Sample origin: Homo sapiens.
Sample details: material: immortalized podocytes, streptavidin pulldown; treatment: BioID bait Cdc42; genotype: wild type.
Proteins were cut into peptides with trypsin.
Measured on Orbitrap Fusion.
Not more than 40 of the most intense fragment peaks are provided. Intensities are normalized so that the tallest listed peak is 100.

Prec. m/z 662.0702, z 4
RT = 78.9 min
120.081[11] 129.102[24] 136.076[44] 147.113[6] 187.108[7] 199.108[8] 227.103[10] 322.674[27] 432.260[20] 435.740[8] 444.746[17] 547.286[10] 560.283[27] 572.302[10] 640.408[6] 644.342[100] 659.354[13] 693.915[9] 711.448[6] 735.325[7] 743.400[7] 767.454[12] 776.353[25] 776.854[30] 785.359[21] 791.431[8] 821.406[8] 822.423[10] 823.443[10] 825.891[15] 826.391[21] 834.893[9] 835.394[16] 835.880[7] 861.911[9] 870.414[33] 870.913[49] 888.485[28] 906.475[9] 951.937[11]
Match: K[Carboxymethyl]THIQDNHDGTYTVAYVPDVTGR
Confidence: unlikely, 30%
Observed mass: 2644.252 Da
Peaks accounted for: y6 at 644.342 | b15²⁺ isotope at 870.913 | imm Y at 136.076 | b15²⁺ at 870.414 | b13-NH3²⁺ at 776.854 | y6²⁺ at 322.674 | b13-H2O²⁺ at 776.353 | b14-NH3²⁺ at 826.391 | b13²⁺ at 785.359 | y4 at 432.260 | b14²⁺ isotope at 835.394 | b14-H2O²⁺ at 825.891 | b16²⁺ at 951.937 | y5 at 547.286 | b15-NH3²⁺ at 861.911 | y8 at 906.475 | b14²⁺ at 834.893 | y7 at 743.400